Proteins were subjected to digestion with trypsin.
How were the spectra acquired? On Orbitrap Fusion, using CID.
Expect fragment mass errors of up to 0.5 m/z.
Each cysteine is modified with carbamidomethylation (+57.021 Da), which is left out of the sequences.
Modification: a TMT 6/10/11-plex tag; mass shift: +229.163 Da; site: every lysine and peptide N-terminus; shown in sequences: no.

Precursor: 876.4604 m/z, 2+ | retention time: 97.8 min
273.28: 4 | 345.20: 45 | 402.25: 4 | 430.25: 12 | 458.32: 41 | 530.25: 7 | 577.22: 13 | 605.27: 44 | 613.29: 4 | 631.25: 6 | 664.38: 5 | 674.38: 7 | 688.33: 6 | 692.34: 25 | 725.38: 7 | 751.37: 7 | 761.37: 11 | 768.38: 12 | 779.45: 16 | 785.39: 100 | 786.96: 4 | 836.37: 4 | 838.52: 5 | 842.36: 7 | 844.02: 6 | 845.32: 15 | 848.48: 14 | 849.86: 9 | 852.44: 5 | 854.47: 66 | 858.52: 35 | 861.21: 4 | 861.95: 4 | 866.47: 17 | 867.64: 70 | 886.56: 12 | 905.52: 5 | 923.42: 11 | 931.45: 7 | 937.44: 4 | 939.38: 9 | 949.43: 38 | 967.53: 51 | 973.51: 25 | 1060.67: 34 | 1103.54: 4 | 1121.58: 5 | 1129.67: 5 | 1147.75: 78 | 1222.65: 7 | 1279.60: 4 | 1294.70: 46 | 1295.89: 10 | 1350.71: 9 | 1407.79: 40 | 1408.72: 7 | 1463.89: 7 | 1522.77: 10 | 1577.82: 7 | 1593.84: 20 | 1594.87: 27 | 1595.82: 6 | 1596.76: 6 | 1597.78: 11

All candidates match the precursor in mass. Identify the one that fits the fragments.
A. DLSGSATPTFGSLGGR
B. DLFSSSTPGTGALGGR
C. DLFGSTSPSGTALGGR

Choice B (DLFSSSTPGTGALGGR). How many b and y ions match? 9 for A, 24 for B and 14 for C.

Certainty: 0.99
Assignments: y4 (402.25), y6 (530.25), y7 (631.25), y8 (688.33), y9 (785.39), y10 (886.56), y11 (973.51), y12 (1060.67), y13 (1147.75), y14 (1294.70), y15 (1407.79), b1 (345.20), b2 (458.32), b3 (605.27), b4 (692.34), b5 (779.45), b6 (866.47), b7 (967.53), b9 (1121.58), b10 (1222.65), b11 (1279.60), b12 (1350.71), b13 (1463.89), b15 (1577.82), y7-H2O (613.29), y9-NH3 (768.38), y13-H2O (1129.67), b4-H2O (674.38), b5-H2O (761.37), b6-H2O (848.48), b7-H2O (949.43), b9-H2O (1103.54), a2 (430.25), a4 (664.38), a5 (751.37), a6 (838.52), a7 (939.38), precursor-H2O^2+ (867.64), y14 13C (1295.89), y15 13C (1408.72)